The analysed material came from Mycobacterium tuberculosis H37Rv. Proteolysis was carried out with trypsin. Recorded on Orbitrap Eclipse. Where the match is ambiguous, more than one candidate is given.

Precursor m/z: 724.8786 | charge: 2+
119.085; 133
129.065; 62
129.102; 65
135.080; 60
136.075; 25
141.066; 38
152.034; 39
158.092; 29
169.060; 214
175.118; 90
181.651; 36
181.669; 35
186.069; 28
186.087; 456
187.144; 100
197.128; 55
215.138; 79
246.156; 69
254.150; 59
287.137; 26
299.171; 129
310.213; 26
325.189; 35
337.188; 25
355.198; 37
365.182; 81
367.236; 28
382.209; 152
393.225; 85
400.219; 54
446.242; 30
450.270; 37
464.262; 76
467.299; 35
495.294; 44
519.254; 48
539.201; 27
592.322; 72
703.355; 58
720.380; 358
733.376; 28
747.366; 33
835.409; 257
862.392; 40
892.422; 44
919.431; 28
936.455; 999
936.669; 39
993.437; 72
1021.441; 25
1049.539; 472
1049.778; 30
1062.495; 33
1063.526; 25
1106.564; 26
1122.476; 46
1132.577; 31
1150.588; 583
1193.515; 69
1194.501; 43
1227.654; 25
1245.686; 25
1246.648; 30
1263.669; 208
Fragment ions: y8+ at 936.46, y10+ at 1150.59, y9+ at 1049.54, b2+ at 186.09, y6+ at 720.38, y7+ at 835.41, b2-NH3+ at 169.06, y11+ at 1263.67, b4-H2O+ at 382.21, b3+ at 299.17, internal LT-CO at 187.14, y1+ at 175.12, y3+ at 393.23, internal LT at 215.14, y4+ at 464.26, y5+ at 592.32, y2+ at 246.16, y6-NH3+ at 703.36, internal LT-H2O at 197.13, b4+ at 400.22, b5-H2O+ at 495.29, y10-H2O+ at 1132.58, y11-NH3+ at 1246.65, a2+ at 158.09, y8-NH3+ at 919.43
Sequence: GQLTITDQQAFAR (almost certain)
Molecular formula: C62H101N19O21 | Monoisotopic mass: 1447.7419 Da | Bonds covered: 11 of 12 | Protein: Type II NADH:quinone oxidoreductase Ndh (ndh, P95160) | Species: Mycobacterium tuberculosis | Measured neutral mass: 1447.743 Da | Order not fixed by the main ion series: G1-Q2
Probably co-isolated: AAIAEMDLDSAEGR (2+, m/z 724.84): y5+ at 519.25, y7+ at 747.37, y8+ at 862.39, y9+ at 993.44, y10+ at 1122.48, y11+ at 1193.52